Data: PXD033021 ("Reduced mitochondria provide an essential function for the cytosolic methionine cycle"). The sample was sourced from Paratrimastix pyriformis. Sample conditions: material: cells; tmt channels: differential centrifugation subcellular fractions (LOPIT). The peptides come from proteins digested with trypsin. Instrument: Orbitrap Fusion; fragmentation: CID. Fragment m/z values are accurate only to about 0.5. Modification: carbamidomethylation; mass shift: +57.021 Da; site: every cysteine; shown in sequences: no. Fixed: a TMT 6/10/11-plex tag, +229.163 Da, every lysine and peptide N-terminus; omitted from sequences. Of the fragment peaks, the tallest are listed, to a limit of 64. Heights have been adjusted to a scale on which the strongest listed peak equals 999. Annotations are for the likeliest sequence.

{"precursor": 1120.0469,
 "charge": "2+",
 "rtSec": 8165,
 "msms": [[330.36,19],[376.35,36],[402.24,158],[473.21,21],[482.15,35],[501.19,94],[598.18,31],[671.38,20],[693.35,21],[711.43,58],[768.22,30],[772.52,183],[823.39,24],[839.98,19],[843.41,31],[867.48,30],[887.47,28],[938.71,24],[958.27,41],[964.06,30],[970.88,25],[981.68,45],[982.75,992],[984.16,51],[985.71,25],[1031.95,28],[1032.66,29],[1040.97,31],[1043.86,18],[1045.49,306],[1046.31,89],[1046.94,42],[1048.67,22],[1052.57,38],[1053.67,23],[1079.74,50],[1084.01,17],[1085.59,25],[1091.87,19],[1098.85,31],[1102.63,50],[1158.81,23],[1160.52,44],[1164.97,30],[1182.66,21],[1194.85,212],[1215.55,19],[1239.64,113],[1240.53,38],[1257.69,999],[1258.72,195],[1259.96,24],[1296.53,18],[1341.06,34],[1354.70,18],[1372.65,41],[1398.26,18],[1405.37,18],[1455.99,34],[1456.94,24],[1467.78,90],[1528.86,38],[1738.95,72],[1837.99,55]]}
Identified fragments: 671.38 is y4 | 772.52 is y5 | 887.47 is y6 | 1045.49 is y8 | 1160.52 is y9 | 1257.69 is y10 | 1372.65 is y11 | 1528.86 is y13 | 1738.95 is y15 | 1837.99 is y16 | 402.24 is b2 | 501.19 is b3 | 711.43 is b5 | 867.48 is b7 | 982.75 is b8 | 1079.74 is b9 | 1194.85 is b10 | 1467.78 is b13 | 1239.64 is y10-H2O | 1354.70 is y11-H2O | 693.35 is b5-H2O | 1046.31 is y8 13C | 1258.72 is y10 13C
Top hit: GDVPIGVDPN[Deamidated]SADTWYFR [firm, 99%]
Monoisotopic mass: 2238.0796 Da | Mass error: -0.2 ppm | Share of listed intensity explained: 77% | Bond coverage: 10 of 17 | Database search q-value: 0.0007 | Residues whose order the peaks leave open: G1-D2, P4-I5, G6-V7, S11-A12, W15-R18